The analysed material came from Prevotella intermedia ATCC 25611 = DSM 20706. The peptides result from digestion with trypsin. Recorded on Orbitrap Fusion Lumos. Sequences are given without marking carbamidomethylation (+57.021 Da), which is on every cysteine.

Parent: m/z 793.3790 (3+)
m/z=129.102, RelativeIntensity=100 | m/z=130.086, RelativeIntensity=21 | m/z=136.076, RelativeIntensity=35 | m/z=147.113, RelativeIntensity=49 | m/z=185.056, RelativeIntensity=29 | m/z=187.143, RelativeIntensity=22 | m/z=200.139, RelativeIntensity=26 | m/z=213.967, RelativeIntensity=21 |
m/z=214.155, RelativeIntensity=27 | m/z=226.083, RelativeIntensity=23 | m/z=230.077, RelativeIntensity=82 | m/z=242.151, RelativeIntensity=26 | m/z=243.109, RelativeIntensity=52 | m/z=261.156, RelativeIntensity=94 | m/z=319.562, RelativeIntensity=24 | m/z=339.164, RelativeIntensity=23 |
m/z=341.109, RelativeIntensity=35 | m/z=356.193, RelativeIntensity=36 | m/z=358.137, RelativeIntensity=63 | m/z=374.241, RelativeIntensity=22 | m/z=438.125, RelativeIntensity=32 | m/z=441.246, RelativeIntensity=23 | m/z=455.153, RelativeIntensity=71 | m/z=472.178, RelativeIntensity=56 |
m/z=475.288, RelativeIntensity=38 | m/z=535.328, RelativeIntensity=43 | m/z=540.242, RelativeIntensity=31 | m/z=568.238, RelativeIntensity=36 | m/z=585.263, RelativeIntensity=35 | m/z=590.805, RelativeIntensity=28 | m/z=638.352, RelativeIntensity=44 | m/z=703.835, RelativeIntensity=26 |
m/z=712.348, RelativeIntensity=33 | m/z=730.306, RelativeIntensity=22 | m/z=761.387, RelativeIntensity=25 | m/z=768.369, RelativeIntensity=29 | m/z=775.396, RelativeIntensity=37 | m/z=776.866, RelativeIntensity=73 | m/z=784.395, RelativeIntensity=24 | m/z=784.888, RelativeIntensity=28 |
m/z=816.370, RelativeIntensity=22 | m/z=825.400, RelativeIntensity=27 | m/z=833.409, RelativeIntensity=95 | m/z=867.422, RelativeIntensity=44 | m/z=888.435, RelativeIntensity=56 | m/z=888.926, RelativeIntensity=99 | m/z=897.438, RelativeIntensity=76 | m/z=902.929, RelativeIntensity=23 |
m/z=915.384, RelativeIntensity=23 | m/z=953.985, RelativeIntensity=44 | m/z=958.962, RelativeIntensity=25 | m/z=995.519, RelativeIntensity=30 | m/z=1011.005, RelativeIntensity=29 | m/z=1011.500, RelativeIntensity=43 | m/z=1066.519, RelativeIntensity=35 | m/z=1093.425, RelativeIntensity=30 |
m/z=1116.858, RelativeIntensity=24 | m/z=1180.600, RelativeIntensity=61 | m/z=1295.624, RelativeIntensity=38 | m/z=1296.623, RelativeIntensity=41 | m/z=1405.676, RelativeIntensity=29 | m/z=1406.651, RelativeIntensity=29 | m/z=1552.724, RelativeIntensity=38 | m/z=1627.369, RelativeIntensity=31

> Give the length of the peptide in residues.
A total of 20 residues.

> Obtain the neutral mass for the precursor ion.
2377.115 Da, found by subtracting 1.00728 from the m/z and multiplying the difference by 3.

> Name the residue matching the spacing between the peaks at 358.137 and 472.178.
The interval measures 114.041 and matches asparagine (N), residue mass 114.043.

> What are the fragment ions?
147.113 y1 +K
261.156 y2 +N
374.241 y3 +L
475.288 y4 +T
638.352 y5 +Y
867.422 y7 +ND
995.519 y8 +K
1180.600 y10 +GQ
590.805 y10(2+)
1295.624 y11 +D
712.348 y12(2+) +Q
1552.724 y13 +E
776.866 y13(2+)
833.409 y14(2+) +I
897.438 y15(2+) +Q
953.985 y16(2+) +I
1011.005 y17(2+) +N
230.077 b2 +DN
358.137 b3 +Q
472.178 b4 +N
585.263 b5 +I
129.102 y1-H2O
130.086 y1-NH3
1405.676 y12-H2O
1406.651 y12-NH3
703.835 y12-NH3(2+)
888.435 y15-H2O(2+)
888.926 y15-NH3(2+)
1066.519 y18-NH3(2+)
341.109 b3-NH3
455.153 b4-NH3
568.238 b5-NH3
214.155 internal IQ-CO
242.151 internal IQ
243.109 internal NQ
356.193 internal QNI
136.076 immonium Y
1011.500 y17(2+) iso1
1296.623 y11 iso1

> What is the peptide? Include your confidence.
DNQNIQIEQDGQKNDYTLNK
Certainty: confident

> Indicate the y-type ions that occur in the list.
y1, y2, y3, y4, y5, y7, y8, y10, y11, y12, y13, y14, y15, y16 and y17.